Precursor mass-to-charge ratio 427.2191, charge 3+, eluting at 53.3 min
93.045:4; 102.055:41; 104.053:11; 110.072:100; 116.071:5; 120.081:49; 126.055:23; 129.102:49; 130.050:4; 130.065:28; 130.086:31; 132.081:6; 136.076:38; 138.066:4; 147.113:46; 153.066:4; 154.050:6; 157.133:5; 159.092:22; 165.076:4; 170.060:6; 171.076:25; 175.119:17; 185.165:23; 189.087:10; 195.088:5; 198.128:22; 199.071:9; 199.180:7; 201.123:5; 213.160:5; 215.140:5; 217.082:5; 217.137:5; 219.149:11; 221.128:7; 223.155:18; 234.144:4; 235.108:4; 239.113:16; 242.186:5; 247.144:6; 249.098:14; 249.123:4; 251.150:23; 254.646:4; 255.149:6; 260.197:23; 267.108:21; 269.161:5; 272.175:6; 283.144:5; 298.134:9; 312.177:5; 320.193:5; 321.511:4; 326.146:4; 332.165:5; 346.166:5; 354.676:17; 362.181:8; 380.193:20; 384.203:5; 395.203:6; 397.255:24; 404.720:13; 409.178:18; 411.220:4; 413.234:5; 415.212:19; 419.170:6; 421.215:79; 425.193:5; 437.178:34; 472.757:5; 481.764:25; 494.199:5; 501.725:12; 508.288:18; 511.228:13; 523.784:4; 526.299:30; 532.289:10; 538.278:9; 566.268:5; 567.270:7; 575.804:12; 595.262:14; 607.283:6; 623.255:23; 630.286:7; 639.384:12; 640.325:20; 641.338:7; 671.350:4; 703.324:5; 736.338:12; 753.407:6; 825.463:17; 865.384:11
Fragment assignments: 110.072 is imm H, 421.215 is precursor-H2O+++, 129.102 is y1-H2O+, 147.113 is y1+, 102.055 is a1+, 437.178 is b4-H2O+, 130.086 is y1-NH3+, 526.299 is y4+, 481.764 is y7++, 397.255 is y3+, 260.197 is y2+, 623.255 is b5-H2O+, 251.150 is int. HI, 159.092 is imm W, 267.108 is int. EH, 640.325 is precursor++, 380.193 is int. LEH, 223.155 is int. HI-CO, 508.288 is y4-H2O+, 825.463 is y6+, 239.113 is int. TH, 249.098 is int. EH-H2O, 404.720 is y6-NH3++, 639.384 is y5+, 501.725 is b8-H2O++, 736.338 is b6-H2O+, 575.804 is y9++, 865.384 is b7-H2O+, 189.087 is a2+, 532.289 is y8++, 199.071 is b2-H2O+, 538.278 is int. THWL, 362.181 is int. LEH-H2O, 567.270 is b9++, 320.193 is y5++, 242.186 is y2-H2O+, 413.234 is y6++, 425.193 is int. THW, 384.203 is y9+++, 217.082 is b2+, 566.268 is int. HWLE, 472.757 is y7-H2O++, 254.646 is y4-H2O++, 326.146 is int. STH, 321.511 is y7+++
Best hit: ESTHWLEHIK
Conf.: secure
Modified residues: none
Chemical formula: C58H86N16O17
Calculated monoisotopic mass: 1278.6357 Da
Explained intensity: 62%
Precursor neutral mass: 1278.635 Da

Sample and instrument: The sample comes from Homo sapiens. The sample: material: peripheral blood mononuclear cell nuclear extract; treatment: none (nuclear proteome); extract: nuclear extract, FASP digest; method: label-free, SAX fractionation; fraction: SAX pH 6. MS2 fragmentation method: HCD.